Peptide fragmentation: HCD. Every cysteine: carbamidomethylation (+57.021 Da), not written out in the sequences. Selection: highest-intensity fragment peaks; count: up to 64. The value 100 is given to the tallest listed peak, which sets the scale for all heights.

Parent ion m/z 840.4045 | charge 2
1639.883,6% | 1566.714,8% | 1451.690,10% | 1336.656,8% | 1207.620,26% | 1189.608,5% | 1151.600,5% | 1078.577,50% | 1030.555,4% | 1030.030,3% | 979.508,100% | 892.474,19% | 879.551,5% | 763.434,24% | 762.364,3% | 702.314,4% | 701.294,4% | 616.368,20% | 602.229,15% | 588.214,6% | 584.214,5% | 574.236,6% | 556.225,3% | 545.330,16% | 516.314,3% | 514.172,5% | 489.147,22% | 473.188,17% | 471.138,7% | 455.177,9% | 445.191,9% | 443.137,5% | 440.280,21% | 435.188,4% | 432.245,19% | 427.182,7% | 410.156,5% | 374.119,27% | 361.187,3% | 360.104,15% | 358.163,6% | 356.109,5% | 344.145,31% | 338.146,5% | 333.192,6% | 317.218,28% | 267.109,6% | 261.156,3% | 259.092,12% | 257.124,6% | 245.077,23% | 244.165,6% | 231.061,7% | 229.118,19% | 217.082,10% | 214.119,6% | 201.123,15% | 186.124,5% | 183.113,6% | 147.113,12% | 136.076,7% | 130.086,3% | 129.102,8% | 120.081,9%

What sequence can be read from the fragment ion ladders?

The precursor's neutral mass is 1678.794 Da, given m/z 840.4045 and charge 2+.

y ions, from the C-terminus, starting at water plus a proton (19.018):
y1 147.113: +128.095 = K
y3 317.218: +170.105 = perhaps A + V, or G + L/I (order unknown)
y4 432.245: +115.027 = D
y5 545.330: +113.085 = L/I
y6 616.368: +71.038 = A
y7 763.434: +147.066 = F
y8 892.474: +129.040 = E
y9 979.508: +87.034 = S
y10 1078.577: +99.069 = V
y11 1207.620: +129.043 = E
y12 1336.656: +129.036 = E
y13 1451.690: +115.034 = D
y14 1566.714: +115.024 = D
Step from the final y ion to the whole peptide (MH+): 113.09 = L/I

Series: b; read from: N-terminus; start: a proton (1.007):
b2 229.118: +228.111 = perhaps D + L/I, or E + V, or M + P (order unknown)
b3 344.145: +115.027 = D
b4 473.188: +129.043 = E
b5 602.229: +129.041 = E
b6 701.294: +99.065 = V

That gives LDDEEVSEFALD[170.105]K; these steps do not settle the rest. L is written for L/I.

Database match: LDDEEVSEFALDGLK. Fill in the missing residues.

GL weighs 170.106, for the gap of 170.105.
Peptide mass: 1678.794 Da (calculated).

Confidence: high, 99%
Assignments: 120.08 -> imm. F, 129.10 -> y1-H2O+, 130.09 -> y1-NH3+, 147.11 -> y1+, 201.12 -> a2+, 217.08 -> internal SE, 229.12 -> b2+, 231.06 -> internal DD, 245.08 -> internal DE, 259.09 -> internal EE, 317.22 -> y3+, 344.15 -> b3+, 356.11 -> internal DEE-H2O, 358.16 -> internal EEV, 360.10 -> internal DDE, 374.12 -> internal DEE, 432.25 -> y4+, 435.19 -> internal SEFA, 445.19 -> a4+, 455.18 -> b4-H2O+, 473.19 -> b4+, 489.15 -> internal DDEE, 545.33 -> y5+, 574.24 -> a5+, 584.21 -> b5-H2O+, 602.23 -> b5+, 616.37 -> y6+, 701.29 -> b6+, 763.43 -> y7+, 892.47 -> y8+, 979.51 -> y9+, 1078.58 -> y10+, 1189.61 -> y11-H2O+, 1207.62 -> y11+, 1336.66 -> y12+, 1451.69 -> y13+, 1566.71 -> y14+